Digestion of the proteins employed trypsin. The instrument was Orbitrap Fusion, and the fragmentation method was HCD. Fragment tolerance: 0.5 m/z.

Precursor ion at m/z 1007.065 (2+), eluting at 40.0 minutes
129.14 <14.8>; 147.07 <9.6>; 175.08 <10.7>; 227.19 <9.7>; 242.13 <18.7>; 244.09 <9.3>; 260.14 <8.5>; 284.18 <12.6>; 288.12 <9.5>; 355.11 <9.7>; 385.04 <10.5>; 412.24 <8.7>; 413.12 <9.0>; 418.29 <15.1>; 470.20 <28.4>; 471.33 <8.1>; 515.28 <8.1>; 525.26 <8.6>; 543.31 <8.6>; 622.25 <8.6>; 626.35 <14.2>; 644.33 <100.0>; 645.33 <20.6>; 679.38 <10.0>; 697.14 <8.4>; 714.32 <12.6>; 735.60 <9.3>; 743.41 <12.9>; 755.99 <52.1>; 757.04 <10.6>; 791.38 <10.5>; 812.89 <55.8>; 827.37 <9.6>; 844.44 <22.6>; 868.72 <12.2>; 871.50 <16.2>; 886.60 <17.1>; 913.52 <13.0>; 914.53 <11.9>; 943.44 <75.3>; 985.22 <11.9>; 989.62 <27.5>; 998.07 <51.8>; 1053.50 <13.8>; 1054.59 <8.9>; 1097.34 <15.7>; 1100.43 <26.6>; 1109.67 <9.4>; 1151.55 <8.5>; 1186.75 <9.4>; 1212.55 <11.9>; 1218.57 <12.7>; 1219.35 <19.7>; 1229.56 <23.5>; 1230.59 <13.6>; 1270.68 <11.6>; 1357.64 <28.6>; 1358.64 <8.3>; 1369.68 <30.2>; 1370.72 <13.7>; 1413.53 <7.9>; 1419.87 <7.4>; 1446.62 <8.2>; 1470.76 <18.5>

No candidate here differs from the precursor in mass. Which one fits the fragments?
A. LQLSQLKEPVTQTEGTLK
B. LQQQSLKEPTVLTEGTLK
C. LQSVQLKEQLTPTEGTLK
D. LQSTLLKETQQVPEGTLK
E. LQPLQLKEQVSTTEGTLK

LQSTLLKETQQVPEGTLK, choice D.

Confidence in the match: 99%
Peaks accounted for:
y1 147.07
y2 260.14
y4 418.29
y6 644.33
y7 743.41
y8 871.50
y10 1100.43
y11 1229.56
y12 1357.64
y12++ 679.38
y13 1470.76
y16++ 886.60
b2 242.13
b5 543.31
b8 913.52
b11 1270.68
b12 1369.68
y1-H2O 129.14
y11-NH3 1212.55
b4-H2O 412.24
b4-NH3 413.12
b5-H2O 525.26
a5 515.28
parent-H2O++ 998.07
y6 M+1 645.33
y11 M+1 1230.59
y12 M+1 1358.64
b12 M+1 1370.72